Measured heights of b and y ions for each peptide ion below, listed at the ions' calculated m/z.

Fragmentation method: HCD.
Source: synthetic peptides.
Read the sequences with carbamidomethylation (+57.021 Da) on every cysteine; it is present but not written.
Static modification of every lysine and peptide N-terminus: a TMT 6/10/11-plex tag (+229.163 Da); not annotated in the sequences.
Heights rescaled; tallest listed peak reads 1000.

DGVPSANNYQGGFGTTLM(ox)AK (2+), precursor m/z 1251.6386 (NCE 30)
501.2870 1000 = b3
345.1971 300 = b1
1001.4987 260 = y17^2+
376.2757 230 = y1
402.2186 180 = b2
447.3128 170 = y2
1227.6605 170 = y10
1275.6167 140 = b10
756.4089 110 = b6
984.4948 110 = b8
594.3483 100 = y3
870.4518 100 = b7
966.5491 100 = y7
1147.5581 100 = b9
685.3718 90 = b5
1355.7190 70 = y11
808.4800 60 = y5
1170.6390 50 = y9
1332.6382 50 = b11
1536.7280 50 = b13
707.4323 40 = y4
1113.6176 40 = y8
598.3398 30 = b4
909.5276 30 = y6
1389.6597 30 = b12
1694.7971 30 = b15
1746.8683 30 = y14
1908.9290 30 = b17
1051.0330 20 = y18^2+
1518.7823 20 = y12

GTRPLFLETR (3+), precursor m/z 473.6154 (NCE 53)
175.1190 1000 = y1
276.1666 920 = y2
287.1917 360 = b1
388.2393 310 = b2
665.3617 180 = y5
377.7423 150 = b5^2+
518.2933 150 = y4
272.6739 90 = b3^2+
405.2092 80 = y3
875.4985 70 = y7
451.2765 60 = b6^2+
778.4457 60 = y6
321.2003 40 = b4^2+
754.4773 30 = b5

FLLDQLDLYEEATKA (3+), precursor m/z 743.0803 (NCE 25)
1187.6874 1000 = b8
1074.6033 930 = b7
548.3605 663 = y3
447.3128 512 = y2
619.3976 488 = y4
846.4922 361 = b5
748.4402 349 = y5
877.4828 326 = y6
603.4067 279 = b3
959.5764 267 = b6
1350.7506 267 = b9
718.4337 209 = b4
1040.5461 174 = y7
490.3227 81 = b2
520.7767 81 = y7^2+
1479.7932 58 = b10

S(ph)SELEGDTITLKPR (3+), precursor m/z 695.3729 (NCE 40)
529.3502 1000 = y7^2+
175.1190 500 = y1
272.1717 490 = y2
843.5613 420 = y5
615.3744 310 = y9^2+
613.2432 190 = b3
679.8957 170 = y10^2+
726.3273 160 = b4
736.4377 160 = y11^2+
397.1686 150 = b1
742.5137 150 = y4
422.2843 140 = y5^2+
1229.7415 130 = y9
478.8264 120 = y6^2+
1057.6931 110 = y7
1358.7841 110 = y10
629.4296 90 = y3
855.3699 90 = b5
371.7605 80 = y4^2+
956.6454 80 = y6
1027.4182 80 = b7
586.8636 50 = y8^2+
800.9590 40 = y12^2+